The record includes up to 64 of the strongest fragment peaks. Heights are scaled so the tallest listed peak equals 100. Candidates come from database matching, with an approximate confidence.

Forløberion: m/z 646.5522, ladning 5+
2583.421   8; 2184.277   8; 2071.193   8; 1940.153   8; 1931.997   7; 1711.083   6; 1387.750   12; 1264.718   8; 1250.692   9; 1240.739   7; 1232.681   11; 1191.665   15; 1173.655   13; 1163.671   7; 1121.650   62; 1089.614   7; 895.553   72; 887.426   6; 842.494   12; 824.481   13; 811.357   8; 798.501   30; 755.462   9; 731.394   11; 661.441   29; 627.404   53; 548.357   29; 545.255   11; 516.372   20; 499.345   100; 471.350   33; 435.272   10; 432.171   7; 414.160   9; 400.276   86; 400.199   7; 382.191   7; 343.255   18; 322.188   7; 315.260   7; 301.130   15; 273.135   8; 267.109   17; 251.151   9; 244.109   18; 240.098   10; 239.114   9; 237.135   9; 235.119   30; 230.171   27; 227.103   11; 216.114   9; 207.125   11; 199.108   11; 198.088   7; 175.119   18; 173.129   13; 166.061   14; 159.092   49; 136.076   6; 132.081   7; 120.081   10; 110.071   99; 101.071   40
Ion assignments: 175.119 (y1), 322.188 (y2), 435.272 (y3), 548.357 (y4), 661.441 (y5), 798.501 (y6), 895.553 (y7), 1121.650 (y9), 1250.692 (y10), 1387.750 (y11), 1931.997 (y15), 343.255 (b1), 400.276 (b2), 499.345 (b3), 627.404 (b4), 755.462 (b5), 842.494 (b6), 1232.681 (y10-H2O), 824.481 (b6-H2O), 315.260 (a1), 471.350 (a3), 199.108 (int. EP-CO), 207.125 (int. PH-CO), 216.114 (int. GW-CO), 227.103 (int. EP), 235.119 (int. PH), 237.135 (int. VH), 239.114 (int. HE-CO), 244.109 (int. GW), 251.151 (int. IH), 267.109 (int. HE), 273.135 (int. HY-CO), 301.130 (int. HY), 382.191 (int. MIH), 400.199 (int. VHY), 432.171 (int. HYM), 545.255 (int. HYMI), 101.071 (imm(Q)), 110.071 (imm(H)), 120.081 (imm(F)), 136.076 (imm(Y)), 159.092 (imm(W)), 230.171 (tag ion)
Peptide candidates:
1) (+229.16)-LGVQQSLGWVHYMIHEPEPHILLFR [99%]
Modified residues: a TMT 6/10/11-plex tag on the N-terminus
Formula: C149[13C]4H231N38[15N]O36S
From protein: Cyclin-dependent kinases regulatory subunit 2 (CKS2, P33552)
Location: 46-70
Measured neutral mass: 3227.725 Da

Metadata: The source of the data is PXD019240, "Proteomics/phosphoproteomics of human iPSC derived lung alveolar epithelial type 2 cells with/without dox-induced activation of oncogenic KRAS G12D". Sample: Homo sapiens. The digesting enzyme was trypsin. Mass spectrometer used: Q Exactive HF-X. Where isotope peaks gave a fragment's charge, it was converted to its singly charged m/z.